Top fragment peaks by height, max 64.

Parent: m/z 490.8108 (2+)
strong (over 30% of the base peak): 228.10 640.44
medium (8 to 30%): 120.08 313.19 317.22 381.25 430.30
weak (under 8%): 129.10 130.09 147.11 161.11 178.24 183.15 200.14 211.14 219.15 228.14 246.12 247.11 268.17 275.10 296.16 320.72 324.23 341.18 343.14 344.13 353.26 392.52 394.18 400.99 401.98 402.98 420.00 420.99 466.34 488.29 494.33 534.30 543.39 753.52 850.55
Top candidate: [+42.0106]-ANIPLLGIK - 0.99
Modified residues: acetylation on the N-terminus | Chemical formula: C46H81N11O12 | Calculated monoisotopic mass: 979.6066 Da | Error: +0.4 ppm | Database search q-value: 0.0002 | Source protein: NADH dehydrogenase [ubiquinone] 1 beta subcomplex subunit 9 (LOC113494176, A0A7E5VIU1) | Location: 2-10 | Neutral mass: 979.607 Da
Assigned peaks: 147.11 y1; 317.22 y3; 430.30 y4; 543.39 y5; 640.44 y6; 320.72 y6^2+; 753.52 y7; 228.10 b2; 341.18 b3; 129.10 y1-H2O; 130.09 y1-NH3; 850.55 y8-NH3; 534.30 b5-NH3; 313.19 a3; 183.15 IP-CO internal; 200.14 NI-CO internal; 211.14 IP internal; 228.14 NI internal; 324.23 IPL internal; 381.25 PLLG internal; 494.33 PLLGI internal

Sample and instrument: Species listed for the study: Spodoptera frugiperda and Trichoplusia ni. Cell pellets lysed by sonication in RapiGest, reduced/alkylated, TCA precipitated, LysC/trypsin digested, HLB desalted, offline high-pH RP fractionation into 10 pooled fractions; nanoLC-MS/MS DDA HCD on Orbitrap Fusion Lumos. Sample conditions: strain: High Five; material: cells; extract: tryptic peptides, high pH reversed-phase prefractionated; method: MaxQuant Andromeda peak list, HCD FTMS. Digested with trypsin. These are deconvoluted peaks, so an ion of higher charge, the precursor included, can appear at its 1+ m/z.